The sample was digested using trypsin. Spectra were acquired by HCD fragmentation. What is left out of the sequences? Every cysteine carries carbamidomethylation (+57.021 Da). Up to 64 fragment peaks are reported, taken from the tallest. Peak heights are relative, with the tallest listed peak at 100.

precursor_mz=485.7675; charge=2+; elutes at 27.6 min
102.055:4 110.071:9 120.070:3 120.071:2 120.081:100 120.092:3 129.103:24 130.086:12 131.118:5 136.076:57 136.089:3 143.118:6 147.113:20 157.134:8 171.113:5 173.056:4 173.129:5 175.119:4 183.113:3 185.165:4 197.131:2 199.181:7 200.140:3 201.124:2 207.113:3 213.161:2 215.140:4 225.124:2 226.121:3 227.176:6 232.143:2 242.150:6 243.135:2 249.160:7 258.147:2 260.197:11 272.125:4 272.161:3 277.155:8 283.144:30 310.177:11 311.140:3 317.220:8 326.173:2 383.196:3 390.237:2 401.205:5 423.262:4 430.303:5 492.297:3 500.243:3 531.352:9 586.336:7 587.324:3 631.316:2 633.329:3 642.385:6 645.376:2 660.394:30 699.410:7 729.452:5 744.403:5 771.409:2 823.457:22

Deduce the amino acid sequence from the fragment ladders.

Charge 2+ and m/z 485.7675 put the neutral mass of the precursor at 969.520 Da.

y ladder, read from the C-terminal end, beginning with water plus a proton (19.018):
y1 147.113: +128.095 = K
y2 260.197: +113.084 = L/I
y3 317.220: +57.023 = G
y4 430.303: +113.083 = L/I
y5 531.352: +101.049 = T
y6 660.394: +129.042 = E
y7 823.457: +163.063 = Y
The whole peptide (MH+) lies 147.07 above the last y ion, matching F

The match is FYETLGIK (calculated mass 969.517 Da). Note that the steps do not separate L from I.

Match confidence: secure
Peak assignments: Imm-E 102.055, Imm-F 120.081, y1-H2O 129.103, y1-NH3 130.086, Imm-Y 136.076, int(LG-CO) 143.118, y1 147.113, int(LG) 171.113, int(TL-H2O) 197.131, int(TL) 215.140, y2 260.197, int(TLG) 272.161, a2 283.144, b2 311.140, y3 317.220, int(ETLG) 401.205, y4 430.303, y5 531.352, y6-H2O 642.385, y6 660.394, y7 823.457